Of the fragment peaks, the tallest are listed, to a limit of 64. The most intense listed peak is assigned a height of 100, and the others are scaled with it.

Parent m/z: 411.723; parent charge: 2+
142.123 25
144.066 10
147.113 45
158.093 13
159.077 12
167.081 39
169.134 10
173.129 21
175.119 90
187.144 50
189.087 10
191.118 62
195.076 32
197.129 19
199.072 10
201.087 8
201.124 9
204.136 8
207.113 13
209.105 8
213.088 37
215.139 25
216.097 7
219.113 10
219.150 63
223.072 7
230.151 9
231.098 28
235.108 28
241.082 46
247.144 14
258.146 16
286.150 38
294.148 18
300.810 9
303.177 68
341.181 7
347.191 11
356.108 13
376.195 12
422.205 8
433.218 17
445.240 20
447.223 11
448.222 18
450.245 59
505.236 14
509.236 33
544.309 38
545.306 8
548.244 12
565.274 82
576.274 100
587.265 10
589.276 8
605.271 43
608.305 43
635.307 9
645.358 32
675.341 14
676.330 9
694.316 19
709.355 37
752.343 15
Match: ITVSQM(+15.99)K
Conf.: 99%
Other contenders: none
Modifications: oxidation on M6 | Calculated monoisotopic mass: 821.4317 Da | Intensity explained: 24% | Bond coverage: 6 of 6 | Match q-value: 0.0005
Fragment matches: a2 (187.144) | y1 (147.113) | y5 (608.305) | y5-CH4SO (544.309) | y6 (709.355) | y4 (509.236) | y6-CH4SO (645.358) | b2 (215.139) | y4-CH4SO (445.240) | b2-H2O (197.129) | y2 (294.148) | y2-CH4SO (230.151) | b6 (676.330) | y3 (422.205)

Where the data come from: Sample source (organism): Rattus norvegicus. Experimental condition: strain: Sprague-Dawley; material: liver; treatment: disulfiram; dose: 100 mg/kg body weight; medium: standard diet; time: 12 weeks. The enzyme used for digestion was trypsin. Spectra from Q Exactive, fragmentation method HCD.